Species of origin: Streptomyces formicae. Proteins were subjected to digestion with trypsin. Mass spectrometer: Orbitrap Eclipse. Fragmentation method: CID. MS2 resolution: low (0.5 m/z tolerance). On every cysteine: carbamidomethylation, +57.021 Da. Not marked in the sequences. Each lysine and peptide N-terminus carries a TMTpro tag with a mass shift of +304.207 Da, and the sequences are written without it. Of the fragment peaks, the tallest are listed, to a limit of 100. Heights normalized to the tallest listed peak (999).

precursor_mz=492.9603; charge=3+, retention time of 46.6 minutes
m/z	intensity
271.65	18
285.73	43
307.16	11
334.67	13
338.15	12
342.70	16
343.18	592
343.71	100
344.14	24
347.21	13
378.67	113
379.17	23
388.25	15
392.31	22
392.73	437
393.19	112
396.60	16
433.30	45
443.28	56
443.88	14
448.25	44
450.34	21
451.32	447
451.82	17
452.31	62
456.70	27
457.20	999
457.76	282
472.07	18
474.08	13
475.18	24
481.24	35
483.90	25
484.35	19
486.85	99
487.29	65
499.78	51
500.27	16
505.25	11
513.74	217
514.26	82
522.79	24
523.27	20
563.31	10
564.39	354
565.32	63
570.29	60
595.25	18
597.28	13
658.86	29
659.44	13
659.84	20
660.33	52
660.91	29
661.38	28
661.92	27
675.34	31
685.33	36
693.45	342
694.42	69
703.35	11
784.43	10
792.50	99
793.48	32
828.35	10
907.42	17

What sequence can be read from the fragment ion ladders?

Taking the precursor at m/z 492.9603 with its charge of 3+, we get a neutral mass of 1475.859 Da.

Reading from the C-terminal end, the y series starts at water plus a proton (19.018):
y1 451.32: +432.30 = K(+304.21)
y2 564.39: +113.07 = L/I
y3 693.45: +129.06 = E
y4 792.50: +99.05 = V
Last y ion to whole peptide (MH+): 684.37 = residues left unassigned

b series (read from the N-terminus; start 1.007, a proton):
b2 570.29: +569.28 = a gap (could be H + Q, after taking off the terminal +304.21, in either order)
b3 685.33: +115.04 = D

Combined: <gap 569.28>DVELK. These steps give only the mass of each gap. L = Leu or Ile.

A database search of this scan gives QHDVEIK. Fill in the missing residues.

- (tmtpro)-QH: calculated 569.325, observed 569.28
The peptide's calculated mass is 1475.859 Da.

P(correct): 99%
What each peak is:
m/z 285.73: b(2)++
m/z 343.18: b(3)++
m/z 392.73: b(4)++
m/z 448.25: b(5)-H2O++
m/z 451.32: y(1)+
m/z 457.20: b(5)++
m/z 513.74: b(6)++
m/z 522.79: y(6)++
m/z 564.39: y(2)+
m/z 565.32: y(2)+ 13C
m/z 570.29: b(2)+
m/z 675.34: y(3)-H2O+
m/z 685.33: b(3)+
m/z 693.45: y(3)+
m/z 694.42: y(3)+ 13C
m/z 792.50: y(4)+
m/z 793.48: y(4)+ 13C